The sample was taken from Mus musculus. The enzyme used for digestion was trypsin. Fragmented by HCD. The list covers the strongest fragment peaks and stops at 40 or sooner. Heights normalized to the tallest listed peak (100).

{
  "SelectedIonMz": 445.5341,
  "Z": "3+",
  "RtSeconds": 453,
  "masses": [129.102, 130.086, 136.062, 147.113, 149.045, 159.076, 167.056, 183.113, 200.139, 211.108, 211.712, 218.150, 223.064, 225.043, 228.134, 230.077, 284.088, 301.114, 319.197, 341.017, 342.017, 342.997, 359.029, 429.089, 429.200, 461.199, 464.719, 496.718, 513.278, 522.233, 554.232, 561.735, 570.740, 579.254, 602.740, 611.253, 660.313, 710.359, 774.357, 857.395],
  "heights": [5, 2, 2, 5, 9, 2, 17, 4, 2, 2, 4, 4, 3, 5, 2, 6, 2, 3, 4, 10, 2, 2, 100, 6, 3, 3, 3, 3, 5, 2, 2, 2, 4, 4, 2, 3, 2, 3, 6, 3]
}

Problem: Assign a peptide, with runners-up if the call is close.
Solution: INDAM[Oxidation]NM[Oxidation]GHTAK (99%)

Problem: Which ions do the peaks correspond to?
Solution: 129.102 y1-H2O, 130.086 y1-NH3, 147.113 y1, 200.139 a2, 211.108 b2-NH3, 218.150 y2, 228.134 b2, 319.197 y3, 429.200 y8-CH4SO 2+, 461.199 y8 2+, 464.719 y9-CH4SO 2+, 496.718 y9 2+, 513.278 y5, 522.233 y10-CH4SO 2+, 554.232 y10 2+, 579.254 y11-CH4SO 2+, 602.740 y11-NH3 2+, 611.253 y11 2+, 660.313 y6, 710.359 y7-CH4SO, 774.357 y7, 857.395 y8-CH4SO

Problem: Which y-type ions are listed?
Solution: y1, y2, y3, y5, y6, y7, y8, y9, y10 and y11.